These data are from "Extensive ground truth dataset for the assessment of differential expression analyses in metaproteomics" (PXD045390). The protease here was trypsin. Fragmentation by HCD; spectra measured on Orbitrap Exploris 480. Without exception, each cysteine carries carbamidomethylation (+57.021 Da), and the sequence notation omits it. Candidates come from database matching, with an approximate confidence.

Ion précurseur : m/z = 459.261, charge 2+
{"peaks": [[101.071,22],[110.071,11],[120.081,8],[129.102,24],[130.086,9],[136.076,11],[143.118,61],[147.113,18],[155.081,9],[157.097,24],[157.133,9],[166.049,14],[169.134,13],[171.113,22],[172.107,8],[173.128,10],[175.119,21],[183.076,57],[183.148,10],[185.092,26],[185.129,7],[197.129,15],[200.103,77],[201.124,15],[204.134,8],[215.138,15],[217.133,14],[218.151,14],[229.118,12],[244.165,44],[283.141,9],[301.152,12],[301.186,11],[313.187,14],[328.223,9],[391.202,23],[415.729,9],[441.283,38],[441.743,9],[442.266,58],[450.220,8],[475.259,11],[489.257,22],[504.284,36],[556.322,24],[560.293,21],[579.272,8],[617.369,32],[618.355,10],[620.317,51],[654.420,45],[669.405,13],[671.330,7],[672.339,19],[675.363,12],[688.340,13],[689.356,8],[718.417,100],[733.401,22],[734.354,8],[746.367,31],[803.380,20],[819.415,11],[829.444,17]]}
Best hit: AQTLLM[Oxidation]PK
Confidence: 99%
Chemical formula: C40H72N10O12S; Monoisotopic mass: 916.5052 Da; Explained intensity: 41%; Measured neutral mass: 916.507 Da; Order not shown by the fragments: A1-Q2
Fragment annotation: 147.11 [y1] | 244.17 [y2] | 391.20 [y3] | 504.28 [y4] | 617.37 [y5] | 718.42 [y6] | 200.10 [b2] | 301.15 [b3] | 129.10 [y1-H2O] | 130.09 [y1-NH3] | 654.42 [y6-CH4SO] | 829.44 [y7-NH3] | 183.08 [b2-NH3] | 283.14 [b3-H2O] | 172.11 [a2] | 328.22 [int(TLL)] | 475.26 [int(TLLM[Oxidation])] | 101.07 [imm Q]